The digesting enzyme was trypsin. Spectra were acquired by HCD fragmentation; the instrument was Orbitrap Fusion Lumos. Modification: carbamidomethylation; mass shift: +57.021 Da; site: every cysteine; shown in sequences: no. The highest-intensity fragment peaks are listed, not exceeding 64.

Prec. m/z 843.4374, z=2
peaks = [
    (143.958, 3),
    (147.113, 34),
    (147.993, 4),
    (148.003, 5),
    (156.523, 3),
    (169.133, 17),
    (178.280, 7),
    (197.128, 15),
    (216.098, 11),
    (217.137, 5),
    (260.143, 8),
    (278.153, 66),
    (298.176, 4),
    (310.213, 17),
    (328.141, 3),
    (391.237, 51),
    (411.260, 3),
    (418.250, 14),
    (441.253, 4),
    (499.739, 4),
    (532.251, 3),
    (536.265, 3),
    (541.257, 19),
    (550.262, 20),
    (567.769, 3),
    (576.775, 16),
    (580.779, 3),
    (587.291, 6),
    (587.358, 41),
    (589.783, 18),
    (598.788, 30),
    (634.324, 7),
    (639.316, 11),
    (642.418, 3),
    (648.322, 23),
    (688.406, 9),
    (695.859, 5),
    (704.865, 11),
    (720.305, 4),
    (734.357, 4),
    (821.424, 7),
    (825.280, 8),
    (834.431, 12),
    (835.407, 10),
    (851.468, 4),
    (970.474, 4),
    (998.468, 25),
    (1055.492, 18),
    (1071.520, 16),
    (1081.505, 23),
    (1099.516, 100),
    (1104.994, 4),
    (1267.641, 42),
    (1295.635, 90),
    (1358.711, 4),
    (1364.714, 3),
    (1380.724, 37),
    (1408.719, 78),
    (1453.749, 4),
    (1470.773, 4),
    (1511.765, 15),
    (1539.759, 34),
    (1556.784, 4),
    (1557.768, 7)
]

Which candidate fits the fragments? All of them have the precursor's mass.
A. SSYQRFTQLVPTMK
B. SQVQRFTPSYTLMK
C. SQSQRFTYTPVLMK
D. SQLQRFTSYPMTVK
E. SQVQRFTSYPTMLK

(C)
Counting the matched b and y ions gives 8 for A, 10 for B, 21 for C, 4 for D and 7 for E.

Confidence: 0.99
Assigned peaks: y1 147.113, internal PV-CO 169.133, internal PV 197.128, b2 216.098, y2-H2O 260.143, y2 278.153, internal TPV 298.176, internal PVL 310.213, y3 391.237, internal TPVL 411.260, internal PVLM 441.253, b8++ 499.739, b9-H2O++ 541.257, b9++ 550.262, b5 587.291, y5 587.358, b10-H2O++ 589.783, b10++ 598.788, b11-H2O++ 639.316, b11++ 648.322, y6 688.406, b12-H2O++ 695.859, b12++ 704.865, b6 734.357, p-H2O++ 834.431, b7 835.407, y7 851.468, a8 970.474, b8 998.468, a9 1071.520, b9-H2O 1081.505, b9 1099.516, a11 1267.641, b11 1295.635, a12 1380.724, b12 1408.719, y12-NH3 1453.749, y12 1470.773, a13 1511.765, b13 1539.759